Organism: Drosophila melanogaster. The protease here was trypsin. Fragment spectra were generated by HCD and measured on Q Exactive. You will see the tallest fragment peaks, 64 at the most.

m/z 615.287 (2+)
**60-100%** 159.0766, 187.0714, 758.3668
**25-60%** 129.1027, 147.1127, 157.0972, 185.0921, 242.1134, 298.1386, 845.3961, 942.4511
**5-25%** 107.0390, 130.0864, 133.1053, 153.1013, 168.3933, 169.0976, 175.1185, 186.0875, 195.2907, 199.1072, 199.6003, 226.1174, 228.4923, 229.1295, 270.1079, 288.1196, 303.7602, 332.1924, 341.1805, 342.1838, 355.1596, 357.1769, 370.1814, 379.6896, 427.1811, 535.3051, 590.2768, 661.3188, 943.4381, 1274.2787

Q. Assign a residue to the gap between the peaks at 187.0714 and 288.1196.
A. For a gap of 101.0482, the match is threonine (T), with residue mass 101.0477.

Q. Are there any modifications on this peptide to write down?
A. Modifications to report: none.

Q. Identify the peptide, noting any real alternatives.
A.
1. DATPSPAEEGQK | 0.99

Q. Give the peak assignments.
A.
147.1127	y1+
332.1924	y3+
590.2768	y5+
661.3188	y6+
758.3668	y7+
379.6896	y7++
845.3961	y8+
942.4511	y9+
187.0714	b2+
288.1196	b3+
129.1027	y1-H2O+
130.0864	y1-NH3+
270.1079	b3-H2O+
159.0766	a2+
157.0972	int PS-CO
169.0976	int PA
185.0921	int PS
186.0875	int GQ
199.1072	int TP
298.1386	int PAE
357.1769	int ATPS
427.1811	int PAEE

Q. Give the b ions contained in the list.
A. b2 and b3.

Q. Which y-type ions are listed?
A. y1, y3, y5, y6, y7, y8 and y9.

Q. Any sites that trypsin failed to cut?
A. None present.

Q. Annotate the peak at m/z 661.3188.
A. The peak at m/z 661.3188 belongs to y6+, i.e. the last 6 residues (AEEGQK), charge 1+.